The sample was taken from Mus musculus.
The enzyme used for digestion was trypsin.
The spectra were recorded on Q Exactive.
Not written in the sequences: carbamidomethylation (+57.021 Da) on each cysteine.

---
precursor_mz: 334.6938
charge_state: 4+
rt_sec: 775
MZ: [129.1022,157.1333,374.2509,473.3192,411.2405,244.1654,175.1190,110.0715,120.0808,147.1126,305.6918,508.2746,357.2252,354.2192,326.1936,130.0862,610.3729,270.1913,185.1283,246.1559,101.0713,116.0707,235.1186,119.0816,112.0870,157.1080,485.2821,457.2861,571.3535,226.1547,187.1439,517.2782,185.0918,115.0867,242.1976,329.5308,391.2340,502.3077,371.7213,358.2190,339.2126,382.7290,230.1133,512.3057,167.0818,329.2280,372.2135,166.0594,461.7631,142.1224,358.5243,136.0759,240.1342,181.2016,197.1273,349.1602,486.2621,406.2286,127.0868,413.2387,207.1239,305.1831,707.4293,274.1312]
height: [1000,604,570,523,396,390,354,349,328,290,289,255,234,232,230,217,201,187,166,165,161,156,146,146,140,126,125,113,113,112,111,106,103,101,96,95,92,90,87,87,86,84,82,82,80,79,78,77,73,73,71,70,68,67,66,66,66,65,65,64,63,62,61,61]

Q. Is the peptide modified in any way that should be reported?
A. None to report.

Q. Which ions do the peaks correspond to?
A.
157.1333  a2
374.2509  y3
473.3192  y4
411.2405  y8++
175.1190  y1
110.0715  Imm-H
305.6918  y5++
357.2252  y3-NH3
354.2192  y6++
610.3729  y5
185.1283  b2
246.1559  y2
101.0713  Imm-Q
235.1186  internal PH
112.0870  Imm-R-NH3
157.1080  y1-H2O
517.2782  y10-NH3++
382.7290  y7++
230.1133  internal TQ
461.7631  y9++
349.1602  internal GGPH
207.1239  internal PH-CO
707.4293  y6

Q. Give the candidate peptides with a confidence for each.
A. ALTQTGGPHVKAR
ID confidence: 99%

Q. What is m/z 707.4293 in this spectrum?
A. What appears at m/z 707.4293 is y6, namely the last 6 residues (PHVKAR), charge 1+.

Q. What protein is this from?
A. Filamin-A (Flna, Q8BTM8), residues 1284 to 1296.

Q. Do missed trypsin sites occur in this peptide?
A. Missed cleavages: 1; C-terminal to K11.

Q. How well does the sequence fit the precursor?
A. The theoretical value, m/z 334.6927, yields a relative error of +3.1 ppm.